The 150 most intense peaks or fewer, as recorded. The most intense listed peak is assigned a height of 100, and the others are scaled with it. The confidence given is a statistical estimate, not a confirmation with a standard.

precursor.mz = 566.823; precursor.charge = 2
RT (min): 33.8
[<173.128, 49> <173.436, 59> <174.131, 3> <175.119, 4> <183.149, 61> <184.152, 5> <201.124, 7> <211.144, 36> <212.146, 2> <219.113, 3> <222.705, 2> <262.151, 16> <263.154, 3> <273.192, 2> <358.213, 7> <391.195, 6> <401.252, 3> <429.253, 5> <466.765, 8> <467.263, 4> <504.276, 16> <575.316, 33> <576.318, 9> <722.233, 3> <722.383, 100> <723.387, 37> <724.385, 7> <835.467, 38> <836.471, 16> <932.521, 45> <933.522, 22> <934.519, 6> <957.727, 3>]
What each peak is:
175.119: y1
262.151: y2
391.195: y3
504.276: y4
575.316: y5
722.383: y6
835.467: y7
932.521: y8
466.765: y8(2+)
201.124: b2
173.128: a2
183.149: int IP-CO
211.144: int IP
219.113: int FA
358.213: int PLF
429.253: int PLFA
174.131: a2 iso1
184.152: int IP-CO iso1
212.146: int IP iso1
263.154: y2 iso1
467.263: y8(2+) iso1
576.318: y5 iso1
723.387: y6 iso1
724.385: y6 iso2
836.471: y7 iso1
933.522: y8 iso1
934.519: y8 iso2
Peptide call: SIPLFALESR
Estimated confidence: high
Monoisotopic mass: 1131.6288 Da; Order not shown by the fragments: S1-I2

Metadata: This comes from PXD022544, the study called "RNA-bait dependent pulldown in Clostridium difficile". Taxon: Clostridioides difficile 630. Recorded for this sample: strain: 630; material: cell lysate; extract: RNA-bait pull-down eluate (streptavidin beads). The digestion used trypsin. The instrument was Orbitrap Fusion, and the fragmentation method was HCD.